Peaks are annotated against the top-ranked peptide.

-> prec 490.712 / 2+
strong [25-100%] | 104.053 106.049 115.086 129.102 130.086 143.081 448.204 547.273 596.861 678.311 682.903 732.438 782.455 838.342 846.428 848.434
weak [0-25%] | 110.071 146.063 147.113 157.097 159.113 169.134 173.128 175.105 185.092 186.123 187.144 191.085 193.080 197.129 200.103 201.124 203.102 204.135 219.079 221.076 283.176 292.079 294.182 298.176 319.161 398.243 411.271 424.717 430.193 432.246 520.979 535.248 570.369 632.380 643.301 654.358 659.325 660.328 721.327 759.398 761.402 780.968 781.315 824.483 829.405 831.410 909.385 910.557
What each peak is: 838.34 is y8 | 115.09 is a2 | 129.10 is y1-H2O | 143.08 is b2 | 104.05 is immonium M | 130.09 is y1-NH3 | 547.27 is y5 | 448.20 is y4 | 678.31 is y6 | 147.11 is y1 | 319.16 is y3 | 204.14 is y2 | 909.39 is y9 | 781.32 is y7 | 430.19 is y4-H2O | 186.12 is y2-H2O | 292.08 is GCM internal | 200.10 is b3
Proposed peptides:
#1 AAGCMVEDGK	very strong, 99%
Mods: none
Theoretical neutral mass: 979.4103 Da
Share of listed intensity explained: 42%
Measured neutral mass: 979.409 Da
Stretches of unproven order: none

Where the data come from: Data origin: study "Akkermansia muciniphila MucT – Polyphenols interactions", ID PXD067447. The sample analysed here came from Akkermansia muciniphila ATCC BAA-835. The sample: strain: MucT (ATCC BAA-835); material: cells; medium: basal medium; treatment: vehicle control; time: 21 h. enzyme=trypsin. Measured on Orbitrap Exploris 480 (HCD).